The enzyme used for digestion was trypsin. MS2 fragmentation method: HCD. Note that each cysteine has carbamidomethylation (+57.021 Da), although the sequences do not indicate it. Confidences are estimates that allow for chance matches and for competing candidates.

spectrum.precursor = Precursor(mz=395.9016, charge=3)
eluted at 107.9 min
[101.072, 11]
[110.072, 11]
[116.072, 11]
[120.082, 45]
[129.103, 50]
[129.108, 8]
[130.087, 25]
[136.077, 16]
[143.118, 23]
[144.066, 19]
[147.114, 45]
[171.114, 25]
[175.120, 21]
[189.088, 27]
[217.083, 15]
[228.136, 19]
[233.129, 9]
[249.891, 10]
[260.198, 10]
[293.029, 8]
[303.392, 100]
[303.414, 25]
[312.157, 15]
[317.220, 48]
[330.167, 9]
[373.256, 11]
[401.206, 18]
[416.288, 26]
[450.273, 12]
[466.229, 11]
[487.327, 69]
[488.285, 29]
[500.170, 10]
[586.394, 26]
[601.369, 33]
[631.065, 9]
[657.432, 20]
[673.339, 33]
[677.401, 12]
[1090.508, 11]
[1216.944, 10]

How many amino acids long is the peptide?
Number of residues: 12.

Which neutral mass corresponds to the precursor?
The m/z less the proton mass (1.00728), all multiplied by 3, is 1184.683 Da.

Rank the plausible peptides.
DTIAQAVAVGLK (confident, 99%)

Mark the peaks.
{"y5": 487.33, "y1-H2O": 129.10, "y3": 317.22, "y1": 147.11, "a2": 189.09, "y4": 416.29, "y6": 586.39, "y1-NH3": 130.09, "y7": 657.43, "internal AVG": 228.14, "b4": 401.21, "b2": 217.08, "b3-H2O": 312.16, "imm Q": 101.07, "y2": 260.20, "b3": 330.17}

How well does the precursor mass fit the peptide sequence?
A theoretical m/z of 395.8994 puts the error at +5.5 ppm.

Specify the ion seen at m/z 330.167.
The ion b3 gives the peak at m/z 330.167; it corresponds to the first 3 residues (DTI), charge 1+.

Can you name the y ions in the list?
y1, y2, y3, y4, y5, y6 and y7.